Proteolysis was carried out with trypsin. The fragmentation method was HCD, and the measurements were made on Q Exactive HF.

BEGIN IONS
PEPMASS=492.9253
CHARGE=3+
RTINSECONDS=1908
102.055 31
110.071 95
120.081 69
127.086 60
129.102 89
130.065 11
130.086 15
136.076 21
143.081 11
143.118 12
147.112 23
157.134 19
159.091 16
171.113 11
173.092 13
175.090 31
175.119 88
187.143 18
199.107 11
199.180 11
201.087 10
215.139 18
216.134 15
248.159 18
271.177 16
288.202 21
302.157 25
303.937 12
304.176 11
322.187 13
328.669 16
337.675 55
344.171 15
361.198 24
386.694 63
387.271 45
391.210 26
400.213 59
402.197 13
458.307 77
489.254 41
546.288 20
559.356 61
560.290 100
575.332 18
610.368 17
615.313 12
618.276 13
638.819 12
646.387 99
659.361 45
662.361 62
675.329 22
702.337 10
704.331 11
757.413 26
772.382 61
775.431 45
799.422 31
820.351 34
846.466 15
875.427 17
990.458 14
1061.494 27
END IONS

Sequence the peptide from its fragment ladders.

From precursor m/z 492.9253 and charge 3+, the neutral mass comes to 1475.754 Da.

y series, C-terminal end first, starting from the mass of water plus a proton (19.018):
y1 175.119: +156.101 = R
y2 288.202: +113.083 = L/I
y3 387.271: +99.069 = V
y4 458.307: +71.036 = A
y5 559.356: +101.049 = T
y6 646.387: +87.031 = S
y7 775.431: +129.044 = E
y8 846.466: +71.035 = A
From the end of the y ladder to the whole peptide (MH+): 630.30 = a gap, not read here

Together the steps give [630.30]AESTAVLR, with each open stretch written as its mass. L stands for leucine or isoleucine, which have the same mass.

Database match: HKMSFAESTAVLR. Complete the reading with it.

630.30 = HKMSF (calculated 630.295)
Peptide mass: 1475.755 Da (calculated).

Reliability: 0.98
Fragment matches: 102.055 (immonium E) | 110.071 (immonium H) | 120.081 (immonium F) | 175.119 (y1) | 271.177 (y2-NH3) | 288.202 (y2) | 387.271 (y3) | 458.307 (y4) | 559.356 (y5) | 646.387 (y6) | 702.337 (b6) | 757.413 (y7-H2O) | 775.431 (y7) | 846.466 (y8)